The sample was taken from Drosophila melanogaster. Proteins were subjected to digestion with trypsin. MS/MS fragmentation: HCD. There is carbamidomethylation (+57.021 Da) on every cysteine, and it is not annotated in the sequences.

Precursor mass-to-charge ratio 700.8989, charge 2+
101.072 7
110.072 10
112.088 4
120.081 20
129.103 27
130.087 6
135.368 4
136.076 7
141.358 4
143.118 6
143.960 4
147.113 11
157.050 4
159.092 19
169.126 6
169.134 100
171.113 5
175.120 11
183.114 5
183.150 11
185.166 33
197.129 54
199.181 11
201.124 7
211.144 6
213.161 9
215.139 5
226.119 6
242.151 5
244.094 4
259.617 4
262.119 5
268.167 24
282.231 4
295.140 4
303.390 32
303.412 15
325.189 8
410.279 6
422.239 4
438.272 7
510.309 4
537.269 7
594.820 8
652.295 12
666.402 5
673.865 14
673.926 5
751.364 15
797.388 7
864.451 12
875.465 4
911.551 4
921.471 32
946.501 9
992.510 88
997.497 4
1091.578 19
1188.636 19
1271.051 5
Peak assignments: {"992.510": "y9", "185.166": "a2", "921.471": "y8", "129.103": "y1-18", "268.167": "int. PVA", "120.081": "immonium F", "1091.578": "y10", "1188.636": "y11", "751.364": "y6", "652.295": "y5", "864.451": "y7", "147.113": "y1", "213.161": "b2", "325.189": "int. PVAG", "594.820": "y11^2", "537.269": "y4", "101.072": "immonium Q", "438.272": "int. PVAGL", "130.087": "y1-17", "242.151": "int. AGL", "422.239": "y3"}
Likeliest peptide: LVPVAGLVDS[Formyl]FQK (90%)
Modified residues: formylation on S10
Chemical formula: C65H105N15O19
Matched intensity: 47%
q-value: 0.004
Taxon: Drosophila melanogaster
Measured neutral mass: 1399.783 Da
Order taken from the database: L1-V2, F11-Q12